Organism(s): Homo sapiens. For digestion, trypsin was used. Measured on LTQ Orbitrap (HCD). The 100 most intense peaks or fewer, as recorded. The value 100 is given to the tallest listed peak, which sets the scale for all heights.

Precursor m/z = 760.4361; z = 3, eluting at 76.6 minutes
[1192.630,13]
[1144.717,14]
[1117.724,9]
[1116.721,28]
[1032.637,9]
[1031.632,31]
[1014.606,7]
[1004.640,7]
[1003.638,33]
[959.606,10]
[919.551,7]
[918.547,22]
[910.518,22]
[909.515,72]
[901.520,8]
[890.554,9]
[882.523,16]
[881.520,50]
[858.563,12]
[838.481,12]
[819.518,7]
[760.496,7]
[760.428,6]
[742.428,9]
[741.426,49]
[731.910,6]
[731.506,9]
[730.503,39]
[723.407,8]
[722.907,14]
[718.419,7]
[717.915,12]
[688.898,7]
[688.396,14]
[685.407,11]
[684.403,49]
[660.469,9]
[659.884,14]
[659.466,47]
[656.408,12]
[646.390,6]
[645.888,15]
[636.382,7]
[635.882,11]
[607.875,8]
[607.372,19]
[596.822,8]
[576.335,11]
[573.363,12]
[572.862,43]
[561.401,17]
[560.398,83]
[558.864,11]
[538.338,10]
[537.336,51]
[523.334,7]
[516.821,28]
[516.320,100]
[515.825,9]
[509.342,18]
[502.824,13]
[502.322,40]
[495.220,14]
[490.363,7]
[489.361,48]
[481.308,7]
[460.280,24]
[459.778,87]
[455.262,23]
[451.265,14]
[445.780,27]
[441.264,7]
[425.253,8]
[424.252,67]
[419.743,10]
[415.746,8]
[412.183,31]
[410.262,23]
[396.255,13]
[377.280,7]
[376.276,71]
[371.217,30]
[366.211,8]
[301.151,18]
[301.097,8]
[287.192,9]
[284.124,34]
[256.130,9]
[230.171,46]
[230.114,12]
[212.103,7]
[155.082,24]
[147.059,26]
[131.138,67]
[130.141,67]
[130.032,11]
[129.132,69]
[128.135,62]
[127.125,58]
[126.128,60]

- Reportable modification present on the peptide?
  Yes; a TMT 6/10/11-plex tag on the N-terminus and a TMT 6/10/11-plex tag on K18.

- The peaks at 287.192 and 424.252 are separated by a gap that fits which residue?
  gap=137.060; residue=histidine (H); residue mass=137.059

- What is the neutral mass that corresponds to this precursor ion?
  A neutral mass of 2278.286 Da follows from (m/z − 1.00728) × 3.

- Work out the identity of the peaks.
  y1	376.28
y2	489.36
y3	560.40
y4	659.47
y5	730.50
y6	858.56
y7	959.61
b1	287.19
b2	424.25
b3	537.34
b4	684.40
b5	741.43
b5^2	371.22
b6	838.48
b6^2	419.74
b7	909.52
b7^2	455.26
b10	1192.63
b10^2	596.82
a2	396.26
a3	509.34
a4	656.41
a7	881.52
int. GP	155.08
int. QT-H2O	212.10
int. QT	230.11
int. PGE	284.12
int. TQA	301.15
int. PGEQ	412.18
intact tag	230.17
reporter	126.13
reporter	127.13
reporter	128.14
reporter	129.13
reporter	130.14
reporter	131.14
y1 iso1	377.28
b2 iso1	425.25
y2 iso1	490.36
b3 iso1	538.34
y3 iso1	561.40
y4 iso1	660.47
b4 iso1	685.41
y5 iso1	731.51
b5 iso1	742.43
a7 iso1	882.52
b7 iso1	910.52

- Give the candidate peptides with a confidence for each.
  1. [TMT6plex]-GHLFGPAPGEQTQAVAIK[TMT6plex] [99%]

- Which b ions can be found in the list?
  b1, b2, b3, b4, b5, b6, b7 and b10.

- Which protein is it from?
  Tyrosine-protein kinase transmembrane receptor ROR2 (ROR2, Q01974), residues 490 to 507.